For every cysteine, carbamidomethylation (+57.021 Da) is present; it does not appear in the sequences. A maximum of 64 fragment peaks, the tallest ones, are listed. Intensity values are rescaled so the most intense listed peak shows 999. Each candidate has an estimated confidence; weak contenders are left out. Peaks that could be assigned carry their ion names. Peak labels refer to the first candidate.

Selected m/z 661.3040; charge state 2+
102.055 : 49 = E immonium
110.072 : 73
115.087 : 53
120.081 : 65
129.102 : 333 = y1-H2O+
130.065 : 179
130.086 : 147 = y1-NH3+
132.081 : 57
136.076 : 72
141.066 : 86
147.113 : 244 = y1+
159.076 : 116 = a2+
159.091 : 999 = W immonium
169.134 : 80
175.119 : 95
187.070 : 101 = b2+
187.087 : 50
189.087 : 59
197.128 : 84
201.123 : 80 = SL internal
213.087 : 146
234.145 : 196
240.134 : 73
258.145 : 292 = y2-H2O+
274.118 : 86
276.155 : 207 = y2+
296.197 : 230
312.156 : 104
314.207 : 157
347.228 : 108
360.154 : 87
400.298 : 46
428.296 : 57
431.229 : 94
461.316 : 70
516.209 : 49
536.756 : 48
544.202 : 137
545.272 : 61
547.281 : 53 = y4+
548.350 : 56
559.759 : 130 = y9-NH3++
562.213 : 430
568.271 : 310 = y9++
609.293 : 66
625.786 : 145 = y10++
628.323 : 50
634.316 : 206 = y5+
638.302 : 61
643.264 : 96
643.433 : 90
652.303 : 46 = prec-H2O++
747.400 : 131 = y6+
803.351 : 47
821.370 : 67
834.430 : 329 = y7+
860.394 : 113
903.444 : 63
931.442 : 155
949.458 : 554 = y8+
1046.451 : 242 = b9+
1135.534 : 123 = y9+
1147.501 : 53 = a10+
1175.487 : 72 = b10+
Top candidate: ADWS[Formyl]SLSRDEK
Match probability: 90%
Intensity explained: 55%; Bonds covered: 9 of 10; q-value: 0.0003; From protein: Cytochrome c oxidase subunit 4 isoform 1, mitochondrial (Cox4i1, P19783); Stretches of unproven order: R8-D9

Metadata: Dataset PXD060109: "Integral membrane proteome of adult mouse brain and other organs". Taxon: Mus musculus. Sample conditions: genotype: wild type; material: heart; extract: integral membrane fraction (carbonate-extracted); time: adult. The protease used was trypsin.